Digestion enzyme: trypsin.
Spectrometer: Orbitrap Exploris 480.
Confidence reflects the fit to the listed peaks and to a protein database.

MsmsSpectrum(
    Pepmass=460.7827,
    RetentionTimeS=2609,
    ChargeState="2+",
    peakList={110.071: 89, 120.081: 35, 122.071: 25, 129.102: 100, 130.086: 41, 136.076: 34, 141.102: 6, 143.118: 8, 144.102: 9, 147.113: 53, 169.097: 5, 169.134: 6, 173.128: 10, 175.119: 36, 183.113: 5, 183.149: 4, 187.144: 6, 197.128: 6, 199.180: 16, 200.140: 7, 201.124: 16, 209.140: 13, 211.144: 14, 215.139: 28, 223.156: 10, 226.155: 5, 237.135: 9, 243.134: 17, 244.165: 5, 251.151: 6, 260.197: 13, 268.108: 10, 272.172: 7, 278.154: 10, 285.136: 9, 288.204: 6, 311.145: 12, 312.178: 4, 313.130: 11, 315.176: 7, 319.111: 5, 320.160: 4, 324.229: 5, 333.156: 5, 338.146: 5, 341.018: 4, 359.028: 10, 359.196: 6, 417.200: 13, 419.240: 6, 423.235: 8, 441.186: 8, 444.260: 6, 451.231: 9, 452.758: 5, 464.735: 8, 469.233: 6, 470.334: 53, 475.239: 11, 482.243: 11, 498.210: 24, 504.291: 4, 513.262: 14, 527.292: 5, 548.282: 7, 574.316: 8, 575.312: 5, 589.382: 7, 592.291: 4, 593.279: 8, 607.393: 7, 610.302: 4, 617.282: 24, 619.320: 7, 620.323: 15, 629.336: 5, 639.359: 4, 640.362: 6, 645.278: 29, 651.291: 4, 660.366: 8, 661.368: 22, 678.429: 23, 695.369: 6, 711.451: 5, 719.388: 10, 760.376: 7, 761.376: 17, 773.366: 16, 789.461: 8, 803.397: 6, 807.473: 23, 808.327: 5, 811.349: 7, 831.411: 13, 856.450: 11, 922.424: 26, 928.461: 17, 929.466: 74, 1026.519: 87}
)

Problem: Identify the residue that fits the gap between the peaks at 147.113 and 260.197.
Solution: With a residue mass of 113.084, leucine or isoleucine (L/I) matches the gap of 113.084.

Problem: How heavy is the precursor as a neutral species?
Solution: Mass (neutral) 919.551 Da, computed as (m/z − 1.00728) × 2.

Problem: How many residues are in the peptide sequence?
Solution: 8 residues in total.

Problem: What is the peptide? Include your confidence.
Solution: LEAHPLIK
Conf.: confident

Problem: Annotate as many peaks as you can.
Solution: 129.102 [y1-H2O], 110.071 [imm. H], 147.113 [y1], 470.334 [y4], 130.086 [y1-NH3], 215.139 [a2], 678.429 [y6], 807.473 [y7], 661.368 [b6], 243.134 [b2], 260.197 [y2], 451.231 [b4], 789.461 [y7-H2O], 423.235 [a4], 548.282 [b5], 607.393 [y5], 419.240 [int. AHPL], 324.229 [int. PLI], 338.146 [int. EAH]
Probable second peptide in the scan: IIKPPAGEVYHR (3+, m/z 460.60): 175.119 [y1], 312.178 [y2], 475.239 [y3], 760.376 [y6], 831.411 [y7], 928.461 [y8]